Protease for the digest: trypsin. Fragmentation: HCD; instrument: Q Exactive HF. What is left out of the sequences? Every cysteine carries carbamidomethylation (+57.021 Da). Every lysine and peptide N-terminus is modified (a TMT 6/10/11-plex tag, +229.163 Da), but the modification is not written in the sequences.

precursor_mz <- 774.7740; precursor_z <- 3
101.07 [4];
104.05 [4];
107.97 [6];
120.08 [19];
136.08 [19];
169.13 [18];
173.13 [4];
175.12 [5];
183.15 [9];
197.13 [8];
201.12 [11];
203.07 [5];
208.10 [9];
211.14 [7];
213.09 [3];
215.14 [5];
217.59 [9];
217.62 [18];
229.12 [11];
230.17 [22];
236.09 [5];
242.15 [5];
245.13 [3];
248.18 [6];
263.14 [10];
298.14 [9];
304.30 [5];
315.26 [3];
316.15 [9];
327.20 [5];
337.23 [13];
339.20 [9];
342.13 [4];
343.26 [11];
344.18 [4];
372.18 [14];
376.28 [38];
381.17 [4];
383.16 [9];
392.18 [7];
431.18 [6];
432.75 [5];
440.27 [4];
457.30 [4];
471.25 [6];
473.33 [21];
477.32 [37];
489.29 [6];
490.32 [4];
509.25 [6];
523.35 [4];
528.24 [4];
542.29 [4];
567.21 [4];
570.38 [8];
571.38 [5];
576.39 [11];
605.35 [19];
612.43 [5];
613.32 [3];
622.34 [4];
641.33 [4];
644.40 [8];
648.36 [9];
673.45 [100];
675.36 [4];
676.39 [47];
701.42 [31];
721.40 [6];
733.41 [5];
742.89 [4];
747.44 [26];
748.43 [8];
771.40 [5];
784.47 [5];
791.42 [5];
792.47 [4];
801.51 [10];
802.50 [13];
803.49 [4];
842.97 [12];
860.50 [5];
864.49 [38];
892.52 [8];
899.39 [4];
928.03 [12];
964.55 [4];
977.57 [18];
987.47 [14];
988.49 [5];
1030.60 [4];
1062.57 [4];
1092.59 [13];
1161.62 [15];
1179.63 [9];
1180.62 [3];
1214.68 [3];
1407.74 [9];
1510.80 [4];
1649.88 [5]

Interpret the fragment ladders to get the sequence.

For the precursor at m/z 774.7740 in charge state 3+, the neutral mass is 2321.300 Da.

Reading the y ions from the C-terminus, with water plus a proton (19.018) as the start:
y1 376.28: +357.26 = K(+229.16)
y2 477.32: +101.04 = T
y3 576.39: +99.07 = V
y4 673.45: +97.06 = P
y5 802.50: +129.05 = E
y7 1030.60: +228.10 = a gap consistent with D + L/I, or E + V, or M + P, or N + N
Step from the last y ion to MH+: 1291.71 = residues not identified by this step

b series from the N-terminal end, starting value H+ (1.007):
b1 343.26: +342.25 = L/I with the terminal +229.16
b2 457.30: +114.04 = N
b3 570.38: +113.08 = L/I
b4 701.42: +131.04 = M
b5 864.49: +163.07 = Y
b6 977.57: +113.08 = L/I
b7 1092.59: +115.02 = D
b8 1179.63: +87.04 = S
b10 1407.74: +228.11 = a gap consistent with D + L/I, or E + V, or M + P
b12 1649.88: +242.14 = a gap consistent with E + L/I

Across the two ladders, b 1179.63 to the complement of y 1030.60: 113.08 = L/I
Across the two ladders, b 1407.74 to the complement of y 1030.60: 115.03 = D
Across the two ladders, b 1407.74 to the complement of y 802.50: 113.07 = L/I

The sequence assigned to this spectrum is LNLMYIDSIDLEPVTK, and its computed mass is 2321.296 Da. The steps do not tell L from I, so the letters chosen there are not shown by the ladders.

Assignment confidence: 99%
Interpreted peaks:
y1: 376.28
y2: 477.32
y3: 576.39
y4: 673.45
y4 2+: 337.23
y5: 802.50
y7: 1030.60
b1: 343.26
b2: 457.30
b3: 570.38
b4: 701.42
b5: 864.49
b6: 977.57
b7: 1092.59
b8: 1179.63
b10: 1407.74
b12: 1649.88
y5-H2O: 784.47
y11-NH3 2+: 721.40
b2-NH3: 440.27
b8-H2O: 1161.62
a1: 315.26
internal-PV-CO: 169.13
internal-SI-CO: 173.13
internal-PV: 197.13
internal-SI: 201.12
internal-DS: 203.07
internal-ID: 229.12
internal-IDS-H2O: 298.14
internal-IDS: 316.15
internal-YID: 392.18
internal-DSID: 431.18
internal-IDLE: 471.25
imm M: 104.05
imm Y: 136.08
intact tag: 230.17